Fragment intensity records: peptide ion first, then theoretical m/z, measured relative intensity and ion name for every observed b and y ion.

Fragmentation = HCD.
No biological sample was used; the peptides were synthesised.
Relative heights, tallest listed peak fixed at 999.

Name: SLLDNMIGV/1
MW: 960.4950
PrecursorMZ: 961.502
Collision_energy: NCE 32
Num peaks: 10
175.108 14 y2
201.123 382 b2
288.192 74 y3
314.207 162 b3
419.232 28 y4
429.234 211 b4
543.277 170 b5
674.318 999 b6
787.402 71 b7
844.423 22 b8

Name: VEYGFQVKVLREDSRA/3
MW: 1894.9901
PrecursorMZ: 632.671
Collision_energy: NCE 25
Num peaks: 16
229.118 376 b2
333.188 158 y3
392.182 23 b3
449.203 28 b4
473.259 24 y8^2
537.307 41 y9^2
586.841 42 y10^2
650.870 114 y11^2
724.404 84 y12^2
724.898 65 b12^2
752.915 373 y13^2
782.412 105 b13^2
825.928 30 b14^2
834.447 999 y14^2
898.968 179 y15^2
903.979 22 b15^2

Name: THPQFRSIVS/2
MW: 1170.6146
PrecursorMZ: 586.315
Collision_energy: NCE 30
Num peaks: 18
106.050 7 y1
205.118 13 y2
239.114 855 b2
336.167 7 b3
384.201 4 b6^2
427.717 7 b7^2
464.225 4 b4
467.261 121 y8^2
484.259 41 b8^2
533.793 57 b9^2
535.791 57 y9^2
561.336 6 y5
708.404 23 y6
836.462 24 y7
854.427 2 b7
933.515 999 y8
967.511 9 b8
1066.579 2 b9

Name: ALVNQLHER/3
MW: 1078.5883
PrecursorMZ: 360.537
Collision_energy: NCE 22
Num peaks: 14
175.119 54 y1
185.128 199 b2
221.114 5 y3^2
277.656 8 y4^2
284.197 5 b3
304.162 43 y2
341.685 38 y5^2
398.707 369 y6^2
441.220 142 y3
448.241 999 y7^2
504.783 123 y8^2
554.305 110 y4
682.363 79 y5
796.406 50 y6

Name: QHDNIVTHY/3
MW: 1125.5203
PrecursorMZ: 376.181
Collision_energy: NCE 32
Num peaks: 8
182.081 307 y1
266.125 154 b2
319.140 999 y2
381.152 197 b3
420.188 724 y3
495.195 449 b4
519.256 348 y4
608.279 87 b5

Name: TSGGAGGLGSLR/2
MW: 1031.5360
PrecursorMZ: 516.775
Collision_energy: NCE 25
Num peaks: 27
175.119 47 y1
189.087 627 b2
246.108 49 b3
288.203 35 y2
301.685 2 y6^2
303.130 118 b4
330.195 11 y7^2
365.714 52 y8^2
374.167 218 b5
375.235 60 y3
394.225 44 y9^2
422.735 333 y10^2
431.188 34 b6
432.257 469 y4
466.251 266 y11^2
488.210 19 b7
545.341 128 y5
601.294 49 b8
602.362 274 y6
658.315 7 b9
659.383 999 y7
730.421 220 y8
745.348 4 b10
787.442 232 y9
844.464 902 y10
858.432 4 b11
931.496 72 y11

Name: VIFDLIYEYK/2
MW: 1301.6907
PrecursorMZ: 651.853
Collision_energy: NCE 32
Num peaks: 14
147.113 44 y1
213.160 410 b2
310.176 242 y2
360.228 13 b3
439.219 118 y3
475.255 57 b4
545.776 4 y8^2
588.339 18 b5
602.282 418 y4
715.366 202 y5
828.450 231 y6
943.477 287 y7
1090.546 999 y8
1203.630 75 y9

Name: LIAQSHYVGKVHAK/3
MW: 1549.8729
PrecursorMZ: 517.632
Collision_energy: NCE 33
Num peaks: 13
147.113 110 y1
218.150 42 y2
227.175 127 b2
355.209 69 y3
485.261 31 b9^2
519.796 73 y9^2
563.312 124 y10^2
627.341 139 y11^2
639.394 67 y6
662.860 999 y12^2
719.402 197 y13^2
901.525 77 y8
1125.616 31 y10

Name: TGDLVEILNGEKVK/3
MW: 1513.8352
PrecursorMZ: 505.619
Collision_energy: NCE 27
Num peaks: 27
147.113 92 y1
159.076 306 b2
187.642 7 y3^2
246.181 25 y2
274.103 439 b3
280.674 16 y5^2
337.695 64 y6^2
374.276 40 y3
387.187 127 b4
394.237 93 y7^2
450.779 100 y8^2
486.256 86 b5
503.319 21 y4
515.301 318 y9^2
560.340 182 y5
564.835 597 y10^2
615.298 176 b6
621.377 361 y11^2
674.383 495 y6
678.890 784 y12^2
707.401 999 y13^2
728.383 123 b7
787.467 291 y7
841.467 13 b8
900.551 136 y8
1029.594 159 y9
1128.662 31 y10

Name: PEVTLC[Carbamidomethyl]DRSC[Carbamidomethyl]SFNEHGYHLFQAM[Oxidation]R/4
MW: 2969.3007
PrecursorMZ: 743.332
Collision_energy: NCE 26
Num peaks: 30
175.119 53 y1
227.103 999 b2
326.171 320 b3
393.191 24 y3
427.219 82 b4
459.734 90 y7^2
486.234 26 b8^2
521.250 50 y4
540.303 28 b5
569.777 97 y9^2
630.602 49 b16^3
638.306 122 y10^2
668.318 133 y5
684.956 58 b17^3
702.828 24 y11^2
719.323 82 y17^3
730.642 113 b18^3
757.665 51 y18^3
768.337 46 b19^3
781.403 76 y6
811.009 161 y19^3
817.360 40 b20^3
848.359 46 b14^2
848.704 123 y20^3
882.386 551 y21^3
883.725 166 b22^3
915.409 711 y22^3
918.461 96 y7
958.423 290 y23^3
1138.546 37 y9

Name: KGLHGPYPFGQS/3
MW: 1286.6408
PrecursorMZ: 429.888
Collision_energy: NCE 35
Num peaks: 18
106.050 863 y1
186.124 20 b2
218.637 34 b4^2
234.108 23 y2
247.148 35 b5^2
295.674 184 b6^2
299.208 34 b3
377.206 897 b7^2
425.732 956 b8^2
436.267 196 b4
493.288 165 b5
499.266 113 b9^2
527.777 69 b10^2
535.251 11 y5
590.341 100 b6
753.404 999 b7
997.525 22 b9
1054.547 52 b10

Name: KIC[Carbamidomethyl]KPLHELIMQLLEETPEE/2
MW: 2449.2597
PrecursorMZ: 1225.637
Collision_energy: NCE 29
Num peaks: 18
148.060 25 y1
277.103 46 y2
374.156 786 y3
475.203 268 y4
530.312 83 b4
740.449 33 b6
746.412 152 b12^2
802.954 271 b13^2
859.496 376 b14^2
877.508 50 b7
924.018 353 b15^2
988.539 437 b16^2
1006.550 38 b8
1039.063 999 b17^2
1119.634 80 b9
1152.110 268 b19^2
1232.718 96 b10
1363.759 69 b11

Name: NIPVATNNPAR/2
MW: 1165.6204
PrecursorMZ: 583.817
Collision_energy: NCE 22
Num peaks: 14
175.119 2 y1
228.134 99 b2
325.187 6 b3
343.209 7 y3
424.255 2 b4
457.252 5 y4
470.254 999 y9^2
495.293 6 b5
526.796 7 y10^2
571.295 8 y5
672.342 22 y6
743.379 49 y7
842.448 12 y8
939.501 370 y9

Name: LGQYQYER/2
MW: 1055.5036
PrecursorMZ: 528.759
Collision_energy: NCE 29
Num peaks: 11
171.113 435 b2
175.119 443 y1
299.171 402 b3
304.162 224 y2
443.706 276 y6^2
462.235 161 b4
467.225 439 y3
595.283 855 y4
758.347 999 y5
886.405 247 y6
943.427 837 y7